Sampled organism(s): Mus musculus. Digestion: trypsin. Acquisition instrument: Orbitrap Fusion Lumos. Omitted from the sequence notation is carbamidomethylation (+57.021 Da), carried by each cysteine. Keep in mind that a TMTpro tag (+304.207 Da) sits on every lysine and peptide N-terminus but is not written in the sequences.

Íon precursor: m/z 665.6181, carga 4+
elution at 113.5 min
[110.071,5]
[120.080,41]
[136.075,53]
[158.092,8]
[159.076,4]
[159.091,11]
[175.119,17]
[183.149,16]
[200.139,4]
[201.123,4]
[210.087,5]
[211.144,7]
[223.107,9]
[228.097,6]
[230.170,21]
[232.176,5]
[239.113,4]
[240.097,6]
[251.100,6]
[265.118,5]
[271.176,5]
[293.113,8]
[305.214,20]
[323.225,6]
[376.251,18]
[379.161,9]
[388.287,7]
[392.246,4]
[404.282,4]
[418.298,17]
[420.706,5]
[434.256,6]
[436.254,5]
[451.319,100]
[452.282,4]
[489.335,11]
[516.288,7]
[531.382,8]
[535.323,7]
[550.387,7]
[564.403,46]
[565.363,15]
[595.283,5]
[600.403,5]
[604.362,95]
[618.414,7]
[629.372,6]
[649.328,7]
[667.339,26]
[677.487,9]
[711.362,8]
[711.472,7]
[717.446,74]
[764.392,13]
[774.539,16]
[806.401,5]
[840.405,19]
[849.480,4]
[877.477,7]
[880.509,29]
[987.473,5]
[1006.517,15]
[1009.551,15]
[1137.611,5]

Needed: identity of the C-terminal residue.
Lysine, K.

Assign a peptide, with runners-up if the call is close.
AIDIYEQVGTSAMDSPLLK
Confidence: 0.99

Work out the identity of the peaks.
136.075  imm(Y)
159.076  internal GT
183.149  internal PL-CO
211.144  internal PL
265.118  internal YE-CO
293.113  internal YE
305.214  whole tag
376.251  b1+
451.319  y1+
489.335  b2+
564.403  y2+
604.362  b3+
677.487  y3+
717.446  b4+
774.539  y4+
880.509  b5+
1009.551  b6+
1137.611  b7+
Further peaks fit a co-eluting peptide: SMSGPIEVLLVNK/3 at m/z 665.73, with y2+ 565.363, b4+ 667.339, b5+ 764.392, b6+ 877.477, b7+ 1006.517